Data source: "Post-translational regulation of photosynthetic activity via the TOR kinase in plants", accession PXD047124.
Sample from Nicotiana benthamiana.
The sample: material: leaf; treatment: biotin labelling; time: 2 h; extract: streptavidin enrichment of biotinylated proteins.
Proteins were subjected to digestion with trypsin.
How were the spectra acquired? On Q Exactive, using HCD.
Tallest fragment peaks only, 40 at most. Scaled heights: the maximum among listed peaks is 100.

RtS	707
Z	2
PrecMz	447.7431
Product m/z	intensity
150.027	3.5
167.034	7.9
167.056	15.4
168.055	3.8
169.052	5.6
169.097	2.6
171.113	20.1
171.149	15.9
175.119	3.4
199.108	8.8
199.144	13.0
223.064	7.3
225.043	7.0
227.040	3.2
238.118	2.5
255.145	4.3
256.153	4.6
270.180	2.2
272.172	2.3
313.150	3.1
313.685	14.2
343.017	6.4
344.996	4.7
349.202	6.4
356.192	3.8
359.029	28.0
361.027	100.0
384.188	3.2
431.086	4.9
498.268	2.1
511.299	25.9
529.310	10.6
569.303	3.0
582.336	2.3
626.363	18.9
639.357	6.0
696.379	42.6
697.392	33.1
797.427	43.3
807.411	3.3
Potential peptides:
1. PTGGAPAAPR - 0.99
Calculated monoisotopic mass: 893.4719 Da; Error: -0.3 ppm; Bonds covered: 7 of 9; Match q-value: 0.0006; From protein: 40S ribosomal protein S26 (LOC104236697, A0A1U7XA63); Residues: 117-126
Labelled peaks: a2+ 171.113, y1+ 175.119, b2+ 199.108, b3-H2O+ 238.118, y2-NH3+ 255.145, y5++ 256.153, y2+ 272.172, b4+ 313.150, a5+ 356.192, b5+ 384.188, y5+ 511.299, y6+ 582.336, y7+ 639.357, y8+ 696.379, y9+ 797.427